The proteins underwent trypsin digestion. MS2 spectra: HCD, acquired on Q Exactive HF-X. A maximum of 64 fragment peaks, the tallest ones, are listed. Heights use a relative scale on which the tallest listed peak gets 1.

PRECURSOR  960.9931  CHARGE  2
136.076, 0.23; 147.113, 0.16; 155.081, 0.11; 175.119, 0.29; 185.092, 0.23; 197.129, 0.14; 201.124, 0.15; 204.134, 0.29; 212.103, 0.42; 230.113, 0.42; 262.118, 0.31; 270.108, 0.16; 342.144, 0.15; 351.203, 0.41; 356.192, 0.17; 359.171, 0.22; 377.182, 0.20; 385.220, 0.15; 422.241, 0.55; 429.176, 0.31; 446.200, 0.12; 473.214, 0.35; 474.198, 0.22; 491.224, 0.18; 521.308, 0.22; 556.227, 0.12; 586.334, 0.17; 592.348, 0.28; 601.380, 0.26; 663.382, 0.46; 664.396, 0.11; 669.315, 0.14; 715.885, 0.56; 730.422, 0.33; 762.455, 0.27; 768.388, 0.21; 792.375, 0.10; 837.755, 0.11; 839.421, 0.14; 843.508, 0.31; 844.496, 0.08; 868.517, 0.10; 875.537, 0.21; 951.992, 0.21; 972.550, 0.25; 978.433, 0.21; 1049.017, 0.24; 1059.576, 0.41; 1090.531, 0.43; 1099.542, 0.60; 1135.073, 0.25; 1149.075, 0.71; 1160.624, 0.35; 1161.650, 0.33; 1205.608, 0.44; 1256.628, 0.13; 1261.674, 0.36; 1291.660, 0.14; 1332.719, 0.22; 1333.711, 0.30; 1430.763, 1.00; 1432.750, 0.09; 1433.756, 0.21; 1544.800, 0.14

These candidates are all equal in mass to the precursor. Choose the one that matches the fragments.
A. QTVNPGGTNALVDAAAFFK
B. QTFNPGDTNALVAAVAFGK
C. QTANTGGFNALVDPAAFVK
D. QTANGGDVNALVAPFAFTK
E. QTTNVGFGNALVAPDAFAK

B = QTFNPGDTNALVAAVAFGK. The b and y ion matches total 2 for A, 16 for B, 2 for C, 2 for D and 2 for E.

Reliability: firm
Annotated peaks: 1430.763: y15; 715.885: y15(2+); 422.241: y4; 663.382: y7; 212.103: b2-18; 230.113: b2; 351.203: y3; 473.214: b4-18; 262.118: internal-FN; 1333.711: y14; 204.134: y2; 592.348: y6; 762.455: y8; 359.171: b3-18; 521.308: y5; 474.198: b4-17; 875.537: y9; 951.992: parent-18(2+); 377.182: b3; 491.224: b4; 270.108: internal-PGD; 147.113: y1; 1544.800: y16; 155.081: internal-PG